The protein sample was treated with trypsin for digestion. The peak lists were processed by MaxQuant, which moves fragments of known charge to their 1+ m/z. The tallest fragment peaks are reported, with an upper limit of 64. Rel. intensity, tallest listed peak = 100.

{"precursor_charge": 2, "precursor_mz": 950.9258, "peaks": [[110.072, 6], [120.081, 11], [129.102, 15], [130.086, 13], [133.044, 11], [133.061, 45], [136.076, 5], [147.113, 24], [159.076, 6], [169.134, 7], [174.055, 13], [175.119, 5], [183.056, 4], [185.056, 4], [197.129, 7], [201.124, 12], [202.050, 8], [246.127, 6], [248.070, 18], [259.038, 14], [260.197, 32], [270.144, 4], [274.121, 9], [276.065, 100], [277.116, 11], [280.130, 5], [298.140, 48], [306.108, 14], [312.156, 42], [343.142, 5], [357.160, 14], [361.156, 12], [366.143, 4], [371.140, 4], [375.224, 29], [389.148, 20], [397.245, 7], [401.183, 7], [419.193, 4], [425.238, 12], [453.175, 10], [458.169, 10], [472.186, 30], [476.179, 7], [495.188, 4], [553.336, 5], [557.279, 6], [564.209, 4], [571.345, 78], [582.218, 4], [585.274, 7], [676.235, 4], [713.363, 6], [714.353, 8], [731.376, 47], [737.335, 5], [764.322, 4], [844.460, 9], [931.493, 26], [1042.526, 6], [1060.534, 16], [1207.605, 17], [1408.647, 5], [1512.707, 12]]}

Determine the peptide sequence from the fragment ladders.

The precursor at m/z 950.9258 with charge 2+ has a neutral mass of 1899.837 Da.

From a start of water plus a proton (19.018), the y ions read from the C-terminal end:
y1 147.113: +128.095 = K
y2 260.197: +113.084 = L/I
y3 375.224: +115.027 = D
y5 571.345: +196.121 = a mass that would fit P + V
y6 731.376: +160.031 = C(+57.02)
y7 844.460: +113.084 = L/I
y8 931.493: +87.033 = S
y9 1060.534: +129.041 = E
y10 1207.605: +147.071 = F
y? 1512.707: +305.102 = a stretch that the mass alone does not identify
From the last y ion up to MH+: 388.14 = a stretch that the mass alone does not identify

b series | from N-terminus | start H+ (1.007):
b2 276.065: +275.058 = a mass that would fit C(+57.02) + D
b3 389.148: +113.083 = L/I
b4 476.179: +87.031 = S

Across the two ladders, b 476.179 to the complement of y 1207.605: 218.07 = a mass that would fit A + M(+15.99), or M + S

So far the sequence reads <gap 275.058>LS<gap 218.07>FESLC[Carbamidomethyl]<gap 196.121>DLK, with masses in place of the unread parts. Leu and Ile weigh the same, so both are written L.

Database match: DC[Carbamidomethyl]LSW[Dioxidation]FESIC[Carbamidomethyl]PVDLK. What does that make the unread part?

275.058 Da is DC[Carbamidomethyl], whose residues add up to 275.058.
218.07 Da is W[Dioxidation], whose residues add up to 218.069.
196.121 Da is PV, whose residues add up to 196.121.
Its calculated mass is 1899.838 Da, and the precursor gives 1899.837.

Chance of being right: 90%
Matched peaks:
m/z 120.081: F immonium
m/z 129.102: y1-H2O
m/z 130.086: y1-NH3
m/z 133.044: C(cam) immonium
m/z 147.113: y1
m/z 169.134: internal-PV-CO
m/z 197.129: internal-PV
m/z 201.124: internal-LS
m/z 246.127: internal-C[Carbamidomethyl]L-CO
m/z 248.070: a2
m/z 260.197: y2
m/z 274.121: internal-C[Carbamidomethyl]L
m/z 276.065: b2
m/z 277.116: internal-FE
m/z 306.108: internal-SW[Dioxidation]
m/z 312.156: internal-PVD
m/z 357.160: internal-C[Carbamidomethyl]PV
m/z 361.156: a3
m/z 366.143: internal-W[Dioxidation]F
m/z 371.140: b3-H2O
m/z 375.224: y3
m/z 389.148: b3
m/z 401.183: internal-LSW[Dioxidation]-H2O
m/z 419.193: internal-LSW[Dioxidation]
m/z 425.238: internal-PVDL
m/z 453.175: internal-SW[Dioxidation]F
m/z 458.169: b4-H2O
m/z 472.186: internal-C[Carbamidomethyl]PVD
m/z 476.179: b4
m/z 495.188: internal-W[Dioxidation]FE
m/z 553.336: y5-H2O
m/z 571.345: y5
m/z 582.218: internal-SW[Dioxidation]FE
m/z 676.235: b5-H2O
m/z 713.363: y6-H2O
m/z 714.353: y6-NH3
m/z 731.376: y6
m/z 844.460: y7
m/z 931.493: y8
m/z 1042.526: y9-H2O
m/z 1060.534: y9
m/z 1207.605: y10
m/z 1408.647: y11-NH3
m/z 1512.707: y12